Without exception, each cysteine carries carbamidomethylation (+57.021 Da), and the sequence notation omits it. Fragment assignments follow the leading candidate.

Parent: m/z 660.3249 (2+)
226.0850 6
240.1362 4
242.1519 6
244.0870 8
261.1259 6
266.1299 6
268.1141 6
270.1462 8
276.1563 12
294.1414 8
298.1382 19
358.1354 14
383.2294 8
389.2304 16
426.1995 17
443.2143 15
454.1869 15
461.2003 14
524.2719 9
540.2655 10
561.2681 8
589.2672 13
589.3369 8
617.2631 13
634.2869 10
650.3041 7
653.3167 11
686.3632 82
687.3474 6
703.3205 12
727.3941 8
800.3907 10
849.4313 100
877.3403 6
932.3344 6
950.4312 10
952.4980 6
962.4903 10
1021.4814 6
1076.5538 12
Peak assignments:
276.1563	y2 +EK
686.3632	y6
849.4313	y7 +Y
1076.5538	y9 +NI
358.1354	b4
634.2869	b6 +IY
226.0850	b3-H2O
454.1869	b5-NH3
617.2631	b6-NH3
298.1382	PAE internal
443.2143	AEIE internal
461.2003	YPAE internal
540.2655	PAEIE internal
Suggested sequence: GGENIYPAEIEK, 0.90
Modifications: none
Chemical formula: C58H90N14O21
Bonds covered: 5 of 11
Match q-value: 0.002

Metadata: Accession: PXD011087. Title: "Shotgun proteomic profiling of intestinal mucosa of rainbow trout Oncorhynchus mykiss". The origin of the sample is Oncorhynchus mykiss. Sample details: material: posterior intestinal mucosa; treatment: Yersinia ruckeri biotype 2 (A7959-11) bath exposure; time: 3 days post exposure; extract: FASP tryptic digest. Digestion was done with trypsin. Instrument for these spectra: TripleTOF 5600.